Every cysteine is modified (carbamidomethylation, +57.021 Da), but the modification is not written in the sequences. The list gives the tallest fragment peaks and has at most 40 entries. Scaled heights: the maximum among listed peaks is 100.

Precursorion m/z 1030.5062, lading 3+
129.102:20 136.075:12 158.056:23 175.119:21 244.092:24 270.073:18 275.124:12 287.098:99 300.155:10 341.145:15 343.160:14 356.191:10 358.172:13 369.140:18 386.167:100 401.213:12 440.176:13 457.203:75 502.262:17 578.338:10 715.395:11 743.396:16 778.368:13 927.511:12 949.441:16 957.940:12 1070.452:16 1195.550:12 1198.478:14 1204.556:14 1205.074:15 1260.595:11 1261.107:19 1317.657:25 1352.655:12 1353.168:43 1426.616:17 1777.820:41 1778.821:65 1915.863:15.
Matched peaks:
  175.12 y1 +R
  401.21 y3 +PE
  502.26 y4 +T
  778.37 y6 +FE
  1198.48 y9 +ECM
  1777.82 y15
  957.94 y16^2+ +H
  1260.60 y21^2+
  1352.66 y23^2+ +AI
  158.06 b1 +(+43.01)-N
  287.10 b2 +E
  386.17 b3 +V
  457.20 b4 +A
  949.44 y16-NH3^2+
  1195.55 y20-NH3^2+
  270.07 b2-NH3
  369.14 b3-NH3
  440.18 b4-NH3
  358.17 a3
  275.12 internal HH
  300.16 internal EVA
  356.19 internal LQN
  1261.11 y21^2+ iso1
  1778.82 y15 iso1
Best candidate: (+43.01)-NEVAILQNLHHPGVVNLECMFETPER (prob. 0.90)
Measured neutral mass: 3088.497 Da | Order taken from the database: L6-H10, P12-L17, E18-M20, F21-E22, P24-E25

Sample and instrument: Species sampled: Homo sapiens. Sample conditions: clinical group: histologically normal; time: fetal; material: testis; extract: basic reversed-phase peptide fractionation; method: basic reversed-phase fractionation, LTQ Orbitrap Elite; fraction: 22. The digestion used trypsin. Fragmentation method: HCD.